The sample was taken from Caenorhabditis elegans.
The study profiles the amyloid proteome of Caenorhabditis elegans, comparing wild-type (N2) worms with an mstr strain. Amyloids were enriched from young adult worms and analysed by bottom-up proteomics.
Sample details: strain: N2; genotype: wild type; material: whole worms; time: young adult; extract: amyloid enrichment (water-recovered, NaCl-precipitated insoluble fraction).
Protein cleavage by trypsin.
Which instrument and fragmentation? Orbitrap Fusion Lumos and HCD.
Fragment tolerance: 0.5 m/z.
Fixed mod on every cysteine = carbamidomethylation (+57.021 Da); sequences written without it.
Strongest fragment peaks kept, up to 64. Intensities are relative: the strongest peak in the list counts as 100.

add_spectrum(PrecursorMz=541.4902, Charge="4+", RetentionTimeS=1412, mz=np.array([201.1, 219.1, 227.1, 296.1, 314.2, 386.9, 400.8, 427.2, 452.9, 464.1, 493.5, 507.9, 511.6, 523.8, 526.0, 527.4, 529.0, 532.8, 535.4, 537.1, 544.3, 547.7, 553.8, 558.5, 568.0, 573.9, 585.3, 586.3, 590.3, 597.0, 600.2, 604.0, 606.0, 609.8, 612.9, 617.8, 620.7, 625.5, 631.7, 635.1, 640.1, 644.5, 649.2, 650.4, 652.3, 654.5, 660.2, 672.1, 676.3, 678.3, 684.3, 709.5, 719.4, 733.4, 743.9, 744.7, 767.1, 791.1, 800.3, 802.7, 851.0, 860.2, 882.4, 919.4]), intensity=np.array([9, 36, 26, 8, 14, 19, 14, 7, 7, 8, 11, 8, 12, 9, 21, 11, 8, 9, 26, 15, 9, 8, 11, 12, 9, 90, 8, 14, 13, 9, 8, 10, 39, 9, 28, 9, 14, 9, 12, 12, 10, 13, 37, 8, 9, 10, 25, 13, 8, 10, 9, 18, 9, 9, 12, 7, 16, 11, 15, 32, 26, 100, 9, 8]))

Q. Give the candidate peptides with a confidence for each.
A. RCECGHWFKGVDADPESI, 0.99

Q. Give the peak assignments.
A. {"y2-H2O": 201.1, "y2": 219.1, "b6++": 400.8, "y4-H2O": 427.2, "parent-H2O++++": 537.1, "b14+++": 573.9, "b4 or b15+++": 606.0, "b16+++": 649.2, "b11++": 709.5, "b12++": 767.1, "b6": 800.3, "b13++": 802.7, "b14++": 860.2}

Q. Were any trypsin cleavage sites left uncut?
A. No cut occurred after R1 and K9, so the count is 2.

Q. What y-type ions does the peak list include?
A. y2.

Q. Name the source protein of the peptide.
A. COX5B-domain-containing protein (cox-5b, P90849), residues 115 to 132.

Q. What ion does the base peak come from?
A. The ion b14++ accounts for m/z 860.2: the first 14 residues (RCECGHWFKGVDAD), charge 2+.